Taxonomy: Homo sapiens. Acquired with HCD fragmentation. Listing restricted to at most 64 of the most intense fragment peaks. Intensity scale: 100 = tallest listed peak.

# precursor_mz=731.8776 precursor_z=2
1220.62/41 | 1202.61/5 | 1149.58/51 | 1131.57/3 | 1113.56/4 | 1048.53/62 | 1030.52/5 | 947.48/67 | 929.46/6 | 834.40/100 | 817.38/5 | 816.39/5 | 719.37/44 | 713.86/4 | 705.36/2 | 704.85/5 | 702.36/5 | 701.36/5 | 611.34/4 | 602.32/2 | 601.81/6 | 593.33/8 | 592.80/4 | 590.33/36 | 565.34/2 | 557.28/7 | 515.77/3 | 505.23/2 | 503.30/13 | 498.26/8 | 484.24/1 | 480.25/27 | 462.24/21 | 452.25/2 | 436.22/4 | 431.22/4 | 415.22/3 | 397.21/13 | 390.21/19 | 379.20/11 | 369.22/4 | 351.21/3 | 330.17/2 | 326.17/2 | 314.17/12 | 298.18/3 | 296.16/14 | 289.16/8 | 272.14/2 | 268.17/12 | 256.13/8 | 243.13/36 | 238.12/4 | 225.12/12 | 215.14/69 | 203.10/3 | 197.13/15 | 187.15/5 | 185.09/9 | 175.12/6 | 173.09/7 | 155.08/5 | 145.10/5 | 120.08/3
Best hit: ELATTLDESLTNR - 99%
Bonds covered: 11 of 12 | From protein: N-alpha-acetyltransferase 15, NatA auxiliary subunit (NAA15, Q9BXJ9) | Precursor neutral mass: 1461.741 Da | Order not fixed by the main ion series: E1-L2
Ion assignments: internal AT-CO = 145.10, internal AT-H2O = 155.08, internal AT = 173.09, y1+ = 175.12, internal TT-H2O = 185.09, internal TT = 203.10, a2+ = 215.14, b2-H2O+ = 225.12, b2+ = 243.13, y2-NH3+ = 272.14, y2+ = 289.16, b3-H2O+ = 296.16, b3+ = 314.17, internal TLD = 330.17, y3+ = 390.21, b4-H2O+ = 397.21, b4+ = 415.22, internal TTLD = 431.22, b5-H2O+ = 498.26, y4+ = 503.30, y9-H2O++ = 515.77, y5+ = 590.33, y11-H2O++ = 601.81, b6-H2O+ = 611.34, y6-H2O+ = 701.36, y6+ = 719.37, y7-H2O+ = 816.39, y7-NH3+ = 817.38, y7+ = 834.40, y8+ = 947.48, y9-H2O+ = 1030.52, y9+ = 1048.53, y10-H2O+ = 1131.57, y10+ = 1149.58, y11-H2O+ = 1202.61, y11+ = 1220.62